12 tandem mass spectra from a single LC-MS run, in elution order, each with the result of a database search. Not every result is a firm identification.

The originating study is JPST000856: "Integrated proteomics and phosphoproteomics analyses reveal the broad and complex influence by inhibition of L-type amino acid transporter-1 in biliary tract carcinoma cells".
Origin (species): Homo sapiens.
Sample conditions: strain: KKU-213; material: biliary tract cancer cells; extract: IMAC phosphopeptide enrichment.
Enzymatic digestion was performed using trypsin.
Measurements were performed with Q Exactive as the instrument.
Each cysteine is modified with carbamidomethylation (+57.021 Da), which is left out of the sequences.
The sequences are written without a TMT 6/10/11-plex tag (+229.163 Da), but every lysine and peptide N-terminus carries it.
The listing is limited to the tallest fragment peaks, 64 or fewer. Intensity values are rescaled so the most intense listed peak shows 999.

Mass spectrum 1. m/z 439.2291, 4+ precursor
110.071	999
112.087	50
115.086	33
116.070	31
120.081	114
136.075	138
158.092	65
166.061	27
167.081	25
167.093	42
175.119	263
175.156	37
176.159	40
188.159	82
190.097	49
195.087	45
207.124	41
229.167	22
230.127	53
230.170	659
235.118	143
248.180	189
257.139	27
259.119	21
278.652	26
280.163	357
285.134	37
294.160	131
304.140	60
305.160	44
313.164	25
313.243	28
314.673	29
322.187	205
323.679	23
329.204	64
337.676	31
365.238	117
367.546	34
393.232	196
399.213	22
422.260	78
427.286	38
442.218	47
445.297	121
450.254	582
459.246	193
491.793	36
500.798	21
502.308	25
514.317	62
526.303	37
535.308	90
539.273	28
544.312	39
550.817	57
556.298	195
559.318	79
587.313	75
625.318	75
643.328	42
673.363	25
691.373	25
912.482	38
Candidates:
  YGHSKS(+79.97)PHFR | 90%
  YGHS(+79.97)KSPHFR | 5%
Mass error: +0.3 ppm | Species: Homo sapiens | Observed mass: 1752.887 Da | Residues the ladder does not order: K5-S6
Explained peaks, assuming the first:
110.071,immonium H
112.087,immonium R-NH3
120.081,immonium F
136.075,immonium Y
158.092,y1-NH3
167.093,internal GH-CO
175.119,y1
195.087,internal GH
207.124,internal PH-CO
230.127,y3^2
230.170,intact tag
235.118,internal PH
257.139,internal HF-CO
278.652,y4^2
285.134,internal HF
294.160,b3^2
305.160,y2-NH3
313.164,y5-H3PO4^2
322.187,y2
337.676,b4^2
365.238,a1
393.232,b1
422.260,a2
427.286,internal SK-H2O
442.218,y3-NH3
445.297,internal SK
450.254,b2
459.246,y3
491.793,y6-H3PO4^2
535.308,y7-H3PO4^2
539.273,y4-NH3
550.817,b6-H3PO4^2
556.298,y4
559.318,a3
587.313,b3
625.318,y5-H3PO4

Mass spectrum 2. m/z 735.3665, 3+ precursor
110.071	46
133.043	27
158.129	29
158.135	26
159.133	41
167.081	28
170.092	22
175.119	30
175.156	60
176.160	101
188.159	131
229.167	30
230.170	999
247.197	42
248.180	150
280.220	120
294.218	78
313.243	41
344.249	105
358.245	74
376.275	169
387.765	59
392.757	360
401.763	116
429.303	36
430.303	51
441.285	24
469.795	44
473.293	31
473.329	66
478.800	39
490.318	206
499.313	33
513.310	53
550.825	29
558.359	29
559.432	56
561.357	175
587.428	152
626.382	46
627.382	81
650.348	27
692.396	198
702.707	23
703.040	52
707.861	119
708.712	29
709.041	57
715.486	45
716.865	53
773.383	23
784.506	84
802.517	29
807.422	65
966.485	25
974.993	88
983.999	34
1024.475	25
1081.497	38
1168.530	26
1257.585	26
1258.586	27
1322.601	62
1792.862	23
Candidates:
  KQS(+79.97)PGSGGCDMANK | 99%
Mass error: +1.9 ppm | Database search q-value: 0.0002 | Species: Homo sapiens | Observed mass: 2203.078 Da | Residues the ladder does not order: P4-G5, G8-C9
Explained peaks:
133.043,immonium C(cam)
230.170,intact tag
294.218,b1^2
358.245,b2^2
376.275,y1
392.757,b3-H3PO4^2
441.285,b4-H3PO4^2
469.795,b5-H3PO4^2
473.293,y2-NH3
490.318,y2
513.310,b6-H3PO4^2
559.432,a1
561.357,y3
587.428,b1
650.348,b9-H3PO4^2
692.396,y4
702.707,prec-H3PO4^3
703.040,prec-H3PO4^3 isotope
707.861,b10-H3PO4^2
715.486,b2
773.383,b11-H3PO4^2
784.506,b3-H3PO4
807.422,y5
1024.475,y7
1081.497,y8
1168.530,y9
1322.601,y11

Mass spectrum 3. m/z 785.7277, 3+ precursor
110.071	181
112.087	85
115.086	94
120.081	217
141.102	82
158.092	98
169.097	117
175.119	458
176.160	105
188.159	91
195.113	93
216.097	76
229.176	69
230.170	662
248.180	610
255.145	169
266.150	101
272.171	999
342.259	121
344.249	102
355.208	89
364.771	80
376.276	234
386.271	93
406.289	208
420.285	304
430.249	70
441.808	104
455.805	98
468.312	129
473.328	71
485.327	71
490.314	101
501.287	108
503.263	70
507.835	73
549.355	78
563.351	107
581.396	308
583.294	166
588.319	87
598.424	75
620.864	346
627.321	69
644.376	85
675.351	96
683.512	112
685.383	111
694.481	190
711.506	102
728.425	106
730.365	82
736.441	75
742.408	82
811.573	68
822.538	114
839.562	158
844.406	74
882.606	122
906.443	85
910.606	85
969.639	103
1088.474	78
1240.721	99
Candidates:
  RVLLQASQDENFGNTT(+79.97)PR | 95%
Mass error: +1.3 ppm | Species: Homo sapiens | Observed mass: 2354.161 Da | Residues the ladder does not order: V2-L3, S7-Q8, F12-T16
Explained peaks:
112.087,immonium R-NH3
120.081,immonium F
158.092,y1-NH3
175.119,y1
216.097,internal SQ
230.170,intact tag
255.145,y2-NH3
272.171,y2
355.208,y3-H3PO4
386.271,b1
420.285,b5^2
455.805,b6^2
468.312,b2-NH3
490.314,b7-H2O^2
563.351,b8^2
581.396,b3-NH3
598.424,b3
620.864,b9^2
627.321,y6-H3PO4
683.512,a4
685.383,b10^2
694.481,b4-NH3
711.506,b4
742.408,b11^2
811.573,a5
822.538,b5-NH3
839.562,b5
882.606,a6
910.606,b6
1240.721,b9

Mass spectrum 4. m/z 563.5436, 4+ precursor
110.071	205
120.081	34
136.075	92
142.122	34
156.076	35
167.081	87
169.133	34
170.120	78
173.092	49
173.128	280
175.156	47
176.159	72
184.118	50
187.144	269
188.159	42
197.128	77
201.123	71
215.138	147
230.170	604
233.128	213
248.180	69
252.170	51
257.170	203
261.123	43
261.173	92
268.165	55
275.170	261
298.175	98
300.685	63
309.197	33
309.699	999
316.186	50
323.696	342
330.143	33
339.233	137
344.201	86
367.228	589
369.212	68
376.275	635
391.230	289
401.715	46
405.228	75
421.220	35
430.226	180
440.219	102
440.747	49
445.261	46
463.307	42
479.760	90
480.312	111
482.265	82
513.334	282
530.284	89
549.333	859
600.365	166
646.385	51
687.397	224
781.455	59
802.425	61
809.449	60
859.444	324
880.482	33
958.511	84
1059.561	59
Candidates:
  HLS(+79.97)PYATLTVGDSSHK | 99%
Mass error: +0.1 ppm | Species: Homo sapiens | Observed mass: 2250.145 Da | Residues the ladder does not order: S3-L8
Explained peaks:
110.071,immonium H
136.075,immonium Y
173.092,internal AT
173.128,internal TV-CO
184.118,b1^2
187.144,internal TL-CO
197.128,internal TL-H2O
201.123,internal TV
215.138,internal TL
230.170,intact tag
233.128,internal PY-CO
257.170,y2^2
261.123,internal PY
275.170,b3-H3PO4^2
298.175,internal TLT-H2O
300.685,y3^2
316.186,internal TLT
323.696,b4-H3PO4^2
339.233,a1
344.201,y4^2
367.228,b1
376.275,y1
401.715,y5^2
405.228,b5-H3PO4^2
421.220,y6-H2O^2
430.226,y6^2
440.747,b6-H3PO4^2
479.760,y7^2
480.312,b2
513.334,y2
530.284,y8^2
549.333,b3-H3PO4
600.365,y3
646.385,b4-H3PO4
687.397,y4
802.425,y5
809.449,b5-H3PO4
859.444,y6
880.482,b6-H3PO4
958.511,y7
1059.561,y8

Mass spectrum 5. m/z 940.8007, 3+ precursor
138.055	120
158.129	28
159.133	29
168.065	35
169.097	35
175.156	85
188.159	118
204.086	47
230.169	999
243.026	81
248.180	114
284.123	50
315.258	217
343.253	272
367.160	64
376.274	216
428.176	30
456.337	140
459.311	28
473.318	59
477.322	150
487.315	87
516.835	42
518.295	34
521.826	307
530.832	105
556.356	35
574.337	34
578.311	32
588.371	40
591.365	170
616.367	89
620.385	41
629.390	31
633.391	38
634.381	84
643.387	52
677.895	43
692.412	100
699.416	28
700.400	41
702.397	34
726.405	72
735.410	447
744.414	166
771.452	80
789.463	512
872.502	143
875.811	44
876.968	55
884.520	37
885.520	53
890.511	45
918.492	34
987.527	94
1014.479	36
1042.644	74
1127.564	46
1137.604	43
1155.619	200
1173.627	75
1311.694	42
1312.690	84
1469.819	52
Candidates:
  ILCKS(+79.97)PQSDPADT(+79.97)PTNTK | 90%
  ILCKSPQS(+79.97)DPADT(+79.97)PTNTK | 5%
Mass error: +0.6 ppm | Species: Homo sapiens | Observed mass: 2819.380 Da | Residues the ladder does not order: S5-T13
Explained peaks, assuming the first:
169.097,internal PA
230.169,intact tag
284.123,internal DPA
315.258,a1
343.253,b1
376.274,y1
428.176,internal PQSD
456.337,b2
459.311,y2-H2O
477.322,y2
487.315,b4^2
518.295,internal CK
521.826,b5-H3PO4^2
574.337,y3-NH3
578.311,y9-H3PO4^2
588.371,a3
591.365,y3
616.367,b3
634.381,b7-H3PO4^2
677.895,b8-H3PO4^2
692.412,y4
735.410,b9-H3PO4^2
771.452,y5-H2O
789.463,y5
872.502,y6-H3PO4
876.968,b12-H3PO4^2
987.527,y7-H3PO4
1042.644,b5-H3PO4
1155.619,y9-H3PO4
1469.819,b9-H3PO4

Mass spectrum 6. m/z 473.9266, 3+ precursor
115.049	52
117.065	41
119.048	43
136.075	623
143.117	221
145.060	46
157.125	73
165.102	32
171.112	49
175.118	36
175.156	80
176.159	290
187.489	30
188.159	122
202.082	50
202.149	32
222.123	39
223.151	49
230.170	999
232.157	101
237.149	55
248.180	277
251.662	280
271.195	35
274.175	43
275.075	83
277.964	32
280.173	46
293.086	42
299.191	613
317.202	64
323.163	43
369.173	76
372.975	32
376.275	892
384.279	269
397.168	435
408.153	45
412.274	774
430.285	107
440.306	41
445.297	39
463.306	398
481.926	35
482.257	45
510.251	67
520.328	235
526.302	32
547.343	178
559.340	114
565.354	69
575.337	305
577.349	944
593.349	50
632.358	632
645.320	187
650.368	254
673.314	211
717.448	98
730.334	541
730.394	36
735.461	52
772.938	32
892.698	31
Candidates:
  S(+79.97)LYGLGGSK | 99%
Mass error: +0.2 ppm | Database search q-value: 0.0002 | Observed mass: 1418.758 Da | Residues the ladder does not order: none
Explained peaks:
115.049,internal GG
117.065,internal GS-CO
136.075,immonium Y
143.117,internal GL-CO
145.060,internal GS
171.112,internal GL
202.082,internal GGS
223.151,y2-H2O^2
230.170,intact tag
232.157,y2^2
251.662,y3-H2O^2
280.173,y4-H2O^2
369.173,a1
376.275,y1
397.168,b1
412.274,b2-H3PO4
445.297,y2-H2O
463.306,y2
482.257,a2
510.251,b2
520.328,y3
559.340,y4-H2O
575.337,b3-H3PO4
577.349,y4
632.358,b4-H3PO4
645.320,a3
673.314,b3
730.334,b4

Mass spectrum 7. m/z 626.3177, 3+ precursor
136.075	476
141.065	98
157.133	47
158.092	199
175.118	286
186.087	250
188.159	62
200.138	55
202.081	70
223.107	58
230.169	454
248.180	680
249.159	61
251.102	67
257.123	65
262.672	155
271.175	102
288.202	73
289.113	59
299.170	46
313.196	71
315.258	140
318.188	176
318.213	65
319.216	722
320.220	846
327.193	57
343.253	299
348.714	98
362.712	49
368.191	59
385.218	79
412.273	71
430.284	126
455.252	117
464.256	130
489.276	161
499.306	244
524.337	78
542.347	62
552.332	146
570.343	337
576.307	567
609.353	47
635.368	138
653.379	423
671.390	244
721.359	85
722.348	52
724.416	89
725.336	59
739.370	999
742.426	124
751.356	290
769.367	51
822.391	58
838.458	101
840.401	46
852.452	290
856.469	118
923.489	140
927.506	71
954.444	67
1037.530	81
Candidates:
  LSS(+79.97)ATANALYSSNLR | 95%
Mass error: +1.0 ppm | Species: Homo sapiens | Observed mass: 1875.931 Da | Residues the ladder does not order: S3-T5, S12-N13
Explained peaks:
136.075,immonium Y
158.092,y1-NH3
175.118,y1
186.087,internal AN
202.081,internal SN
223.107,internal YS-CO
230.169,intact tag
251.102,internal YS
257.123,internal ANA
271.175,y2-NH3
288.202,y2
289.113,internal SSN
299.170,internal NAL
315.258,a1
343.253,b1
385.218,y3-NH3
412.273,b2-H2O
430.284,b2
489.276,y4
499.306,b3-H3PO4
570.343,b4-H3PO4
576.307,y5
671.390,b5-H3PO4
721.359,y6-H2O
722.348,y6-NH3
739.370,y6
742.426,b6-H3PO4
751.356,b5-H2O
769.367,b5
822.391,b6-H2O
840.401,b6
852.452,y7
856.469,b7-H3PO4
923.489,y8
927.506,b8-H3PO4
954.444,b7
1037.530,y9

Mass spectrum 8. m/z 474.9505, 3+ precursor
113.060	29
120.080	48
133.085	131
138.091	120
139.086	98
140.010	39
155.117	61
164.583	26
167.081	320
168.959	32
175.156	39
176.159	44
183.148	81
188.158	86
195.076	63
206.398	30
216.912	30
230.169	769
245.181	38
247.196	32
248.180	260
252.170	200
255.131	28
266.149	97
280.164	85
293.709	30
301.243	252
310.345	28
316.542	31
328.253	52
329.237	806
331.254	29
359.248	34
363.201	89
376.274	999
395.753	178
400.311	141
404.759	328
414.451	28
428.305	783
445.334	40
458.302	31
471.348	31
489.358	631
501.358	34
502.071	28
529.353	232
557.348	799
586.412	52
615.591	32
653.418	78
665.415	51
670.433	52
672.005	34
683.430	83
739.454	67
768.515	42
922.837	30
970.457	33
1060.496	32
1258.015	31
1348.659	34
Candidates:
  VVELS(+79.97)PLK | 99%
Mass error: -0.3 ppm | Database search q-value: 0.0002 | Species: Homo sapiens | Observed mass: 1421.830 Da | Residues the ladder does not order: none
Explained peaks:
230.169,intact tag
245.181,y2^2
293.709,y3^2
301.243,a1
329.237,b1
359.248,y1-NH3
376.274,y1
400.311,a2
428.305,b2
471.348,y2-H2O
489.358,y2
529.353,a3
557.348,b3
586.412,y3
670.433,b4
739.454,b5-H3PO4
768.515,y5-H3PO4

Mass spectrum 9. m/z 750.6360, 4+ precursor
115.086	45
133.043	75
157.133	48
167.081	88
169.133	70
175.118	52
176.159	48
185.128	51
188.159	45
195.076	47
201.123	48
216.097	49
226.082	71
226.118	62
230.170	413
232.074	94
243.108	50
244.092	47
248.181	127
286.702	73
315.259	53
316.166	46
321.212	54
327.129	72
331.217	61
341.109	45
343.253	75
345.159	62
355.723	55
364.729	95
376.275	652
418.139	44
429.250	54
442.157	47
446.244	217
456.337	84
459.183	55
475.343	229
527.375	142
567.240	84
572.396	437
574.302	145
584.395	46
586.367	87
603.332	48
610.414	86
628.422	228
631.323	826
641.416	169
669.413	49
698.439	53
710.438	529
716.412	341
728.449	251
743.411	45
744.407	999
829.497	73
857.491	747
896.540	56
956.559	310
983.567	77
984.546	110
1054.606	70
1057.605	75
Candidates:
  TDQGILVTNQDACALASSVSS(+79.97)PVK | 99%
Mass error: +2.0 ppm | Species: Homo sapiens | Observed mass: 2998.515 Da | Residues the ladder does not order: N9-S21
Explained peaks:
133.043,immonium C(cam)
157.133,internal AL-CO
185.128,internal AL
201.123,internal VT
216.097,internal TN
230.170,intact tag
232.074,internal AC
243.108,internal NQ
244.092,internal DQ
286.702,y3^2
321.212,y4-H3PO4^2
331.217,b1
345.159,internal CAL
364.729,y5-H3PO4^2
376.275,y1
418.139,internal DACA
446.244,b2
459.183,internal TNQD
475.343,y2
572.396,y3
574.302,b3
603.332,a4
631.323,b4
641.416,y4-H3PO4
716.412,a5
728.449,y5-H3PO4
744.407,b5
829.497,a6
857.491,b6
956.559,b7
1057.605,b8

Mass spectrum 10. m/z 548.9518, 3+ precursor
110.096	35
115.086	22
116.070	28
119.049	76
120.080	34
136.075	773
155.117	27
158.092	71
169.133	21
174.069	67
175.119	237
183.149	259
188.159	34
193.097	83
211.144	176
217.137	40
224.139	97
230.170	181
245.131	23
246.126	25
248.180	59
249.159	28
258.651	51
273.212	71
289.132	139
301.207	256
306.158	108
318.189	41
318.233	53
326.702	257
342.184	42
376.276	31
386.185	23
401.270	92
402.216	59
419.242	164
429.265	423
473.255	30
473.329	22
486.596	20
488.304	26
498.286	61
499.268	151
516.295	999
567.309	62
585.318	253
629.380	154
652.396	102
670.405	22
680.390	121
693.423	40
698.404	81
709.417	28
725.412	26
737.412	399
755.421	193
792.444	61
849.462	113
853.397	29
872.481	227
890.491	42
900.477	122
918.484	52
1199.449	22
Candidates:
  AQS(+79.97)SLGYIPLMR | 60%
  AQSS(+79.97)LGYIPLMR | 35%
Species: Homo sapiens | Observed mass: 1643.834 Da
Explained peaks, assuming the first:
136.075,immonium Y
158.092,y1-NH3
175.119,y1
183.149,internal IP-CO
211.144,internal IP
217.137,internal LM-CO
230.170,intact tag
245.131,internal LM
258.651,y4^2
273.212,a1
289.132,y2-NH3
301.207,b1
306.158,y2
342.184,internal PLM
401.270,a2
402.216,y3-NH3
419.242,y3
429.265,b2
498.286,b3-H3PO4
499.268,y4-NH3
516.295,y4
585.318,b4-H3PO4
629.380,y5
698.404,b5-H3PO4
755.421,b6-H3PO4
792.444,y6
849.462,y7
853.397,b6
918.484,b7-H3PO4

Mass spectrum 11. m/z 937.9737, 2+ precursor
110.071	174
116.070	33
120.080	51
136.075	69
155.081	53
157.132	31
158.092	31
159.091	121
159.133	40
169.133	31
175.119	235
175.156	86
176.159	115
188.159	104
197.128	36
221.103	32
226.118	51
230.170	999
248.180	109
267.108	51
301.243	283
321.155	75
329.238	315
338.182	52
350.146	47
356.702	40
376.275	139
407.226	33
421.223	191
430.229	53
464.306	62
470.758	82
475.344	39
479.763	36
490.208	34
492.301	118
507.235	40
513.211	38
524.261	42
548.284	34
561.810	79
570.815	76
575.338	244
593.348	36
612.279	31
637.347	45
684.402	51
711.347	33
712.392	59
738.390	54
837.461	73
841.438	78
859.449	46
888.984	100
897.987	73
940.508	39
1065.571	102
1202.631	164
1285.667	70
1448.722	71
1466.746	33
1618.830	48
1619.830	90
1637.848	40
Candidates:
  VYT(+79.97)HEVVTLWYR | 99%
Mass error: -0.1 ppm | Species: Homo sapiens | Observed mass: 1873.933 Da | Residues the ladder does not order: E5-V6
Explained peaks:
110.071,immonium H
136.075,immonium Y
158.092,y1-NH3
159.091,immonium W
175.119,y1
230.170,intact tag
267.108,internal HE
301.243,a1
321.155,y2-NH3
329.238,b1
338.182,y2
464.306,a2
470.758,b6-H3PO4^2
492.301,b2
507.235,y3-NH3
524.261,y3
570.815,b8-H3PO4^2
575.338,b3-H3PO4
637.347,y4
712.392,b4-H3PO4
738.390,y5
837.461,y6
841.438,b5-H3PO4
888.984,prec-H3PO4^2
940.508,b6-H3PO4
1065.571,y8
1202.631,y9
1285.667,y10-H3PO4
1448.722,y11-H3PO4

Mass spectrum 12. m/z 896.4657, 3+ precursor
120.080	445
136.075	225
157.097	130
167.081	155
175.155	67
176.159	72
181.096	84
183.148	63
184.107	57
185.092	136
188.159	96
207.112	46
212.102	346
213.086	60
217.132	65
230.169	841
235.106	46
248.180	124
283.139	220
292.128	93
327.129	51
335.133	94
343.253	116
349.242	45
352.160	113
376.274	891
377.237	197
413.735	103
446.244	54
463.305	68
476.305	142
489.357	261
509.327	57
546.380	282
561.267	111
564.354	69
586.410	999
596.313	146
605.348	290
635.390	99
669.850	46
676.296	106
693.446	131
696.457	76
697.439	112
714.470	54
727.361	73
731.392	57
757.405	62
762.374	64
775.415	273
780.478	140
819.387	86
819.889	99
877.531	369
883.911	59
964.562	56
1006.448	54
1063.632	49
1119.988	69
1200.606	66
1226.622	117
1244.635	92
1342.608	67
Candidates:
  FVETS(+79.97)PSGLDPNASVYQPLK | 70%
  FVET(+79.97)SPSGLDPNASVYQPLK | 20%
  FVETSPS(+79.97)GLDPNASVYQPLK | 5%
Species: Homo sapiens | Observed mass: 2686.375 Da
Explained peaks, assuming the first:
120.080,immonium F
136.075,immonium Y
157.097,internal PS-CO
167.081,internal PS-H2O
184.107,internal PN-CO
185.092,internal PS
212.102,internal PN
213.086,internal DP
230.169,intact tag
283.139,internal PNA
292.128,internal YQ
327.129,internal DPN
349.242,a1
376.274,y1
377.237,b1
476.305,b2
489.357,y2
586.410,y3
605.348,b3
696.457,y4-H2O
697.439,y4-NH3
714.470,y4
775.415,b5-H3PO4
877.531,y5
1063.632,y7
1244.635,b10-H3PO4
1342.608,b10